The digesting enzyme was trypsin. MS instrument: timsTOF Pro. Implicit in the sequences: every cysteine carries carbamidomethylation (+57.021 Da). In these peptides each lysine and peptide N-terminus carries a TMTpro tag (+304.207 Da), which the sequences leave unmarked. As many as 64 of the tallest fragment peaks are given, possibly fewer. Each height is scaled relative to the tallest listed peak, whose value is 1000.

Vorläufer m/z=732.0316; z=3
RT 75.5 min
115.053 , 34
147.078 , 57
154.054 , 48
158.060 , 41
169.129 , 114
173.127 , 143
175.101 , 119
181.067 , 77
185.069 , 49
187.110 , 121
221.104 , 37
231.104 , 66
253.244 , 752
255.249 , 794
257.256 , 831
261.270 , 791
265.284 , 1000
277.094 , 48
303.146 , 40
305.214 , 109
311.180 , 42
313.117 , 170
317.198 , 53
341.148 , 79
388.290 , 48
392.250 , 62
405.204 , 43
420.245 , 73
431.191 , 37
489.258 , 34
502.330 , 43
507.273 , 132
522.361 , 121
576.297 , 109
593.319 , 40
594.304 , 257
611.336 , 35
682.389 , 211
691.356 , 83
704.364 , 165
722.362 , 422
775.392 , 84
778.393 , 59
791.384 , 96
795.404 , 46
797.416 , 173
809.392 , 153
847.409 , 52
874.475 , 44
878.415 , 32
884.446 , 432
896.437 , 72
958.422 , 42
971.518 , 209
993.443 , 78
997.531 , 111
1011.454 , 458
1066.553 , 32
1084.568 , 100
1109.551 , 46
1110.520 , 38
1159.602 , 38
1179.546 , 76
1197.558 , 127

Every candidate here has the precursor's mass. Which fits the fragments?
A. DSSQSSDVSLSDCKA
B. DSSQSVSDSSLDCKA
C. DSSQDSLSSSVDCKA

A. Tally of matched b and y ions: 15 for A, 12 for B and 7 for C.

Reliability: 0.99
Peaks accounted for:
522.361 y(2)
682.389 y(3)
797.416 y(4)
884.446 y(5)
997.531 y(6)
1084.568 y(7)
420.245 b(1)
507.273 b(2)
594.304 b(3)
722.362 b(4)
809.392 b(5)
896.437 b(6)
1011.454 b(7)
1110.520 b(8)
1197.558 b(9)
1066.553 y(7)-18
489.258 b(2)-18
576.297 b(3)-18
704.364 b(4)-18
791.384 b(5)-18
878.415 b(6)-18
993.443 b(7)-18
1179.546 b(9)-18
392.250 a(1)
795.404 internal SDCK
305.214 intact tag
Probably mixed in: SPSDSSTASTPVTEQIER (3+, m/z 732.70): b(4) 691.356, y(6) 775.392, b(5) 778.393, y(8) 971.518, y(10) 1159.602